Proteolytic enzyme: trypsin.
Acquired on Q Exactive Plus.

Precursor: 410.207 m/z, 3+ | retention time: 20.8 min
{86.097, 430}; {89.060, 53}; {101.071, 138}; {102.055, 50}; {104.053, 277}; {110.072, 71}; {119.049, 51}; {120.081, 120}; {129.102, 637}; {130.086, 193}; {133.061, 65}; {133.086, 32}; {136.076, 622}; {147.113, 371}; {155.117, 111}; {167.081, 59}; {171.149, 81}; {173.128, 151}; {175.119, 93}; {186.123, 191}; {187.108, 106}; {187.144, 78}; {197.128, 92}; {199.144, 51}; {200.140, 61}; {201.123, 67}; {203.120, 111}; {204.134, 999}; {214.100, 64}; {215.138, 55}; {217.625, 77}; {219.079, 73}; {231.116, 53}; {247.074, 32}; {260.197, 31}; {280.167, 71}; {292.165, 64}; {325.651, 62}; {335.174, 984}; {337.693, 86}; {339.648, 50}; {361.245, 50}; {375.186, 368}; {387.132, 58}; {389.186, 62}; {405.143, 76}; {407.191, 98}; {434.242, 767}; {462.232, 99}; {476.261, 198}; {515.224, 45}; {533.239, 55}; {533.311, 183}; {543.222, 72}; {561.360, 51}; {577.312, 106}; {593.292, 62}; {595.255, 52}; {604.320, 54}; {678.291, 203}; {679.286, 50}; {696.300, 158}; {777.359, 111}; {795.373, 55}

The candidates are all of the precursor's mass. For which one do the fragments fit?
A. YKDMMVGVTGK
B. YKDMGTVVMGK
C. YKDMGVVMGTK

(B)

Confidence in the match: very strong, 99%
Interpreted peaks:
| m/z | ion |
|---|---|
| 104.053 | imm. M |
| 129.102 | y1-H2O |
| 130.086 | y1-NH3 |
| 136.076 | imm. Y |
| 147.113 | y1 |
| 171.149 | int. VV-CO |
| 173.128 | int. TV-CO |
| 186.123 | y2-H2O |
| 187.108 | y2-NH3 |
| 199.144 | int. VV |
| 201.123 | int. TV |
| 203.120 | int. VM-CO |
| 204.134 | y2 |
| 217.625 | y4²⁺ |
| 219.079 | int. DM-CO |
| 231.116 | int. VM |
| 247.074 | int. DM |
| 292.165 | b2 |
| 335.174 | y3 |
| 339.648 | b6-H2O²⁺ |
| 389.186 | b3-H2O |
| 405.143 | int. DMGT |
| 407.191 | b3 |
| 434.242 | y4 |
| 533.239 | b10-NH3²⁺ |
| 533.311 | y5 |
| 595.255 | b5 |
| 678.291 | b6-H2O |
| 696.300 | b6 |
| 777.359 | b7-H2O |
| 795.373 | b7 |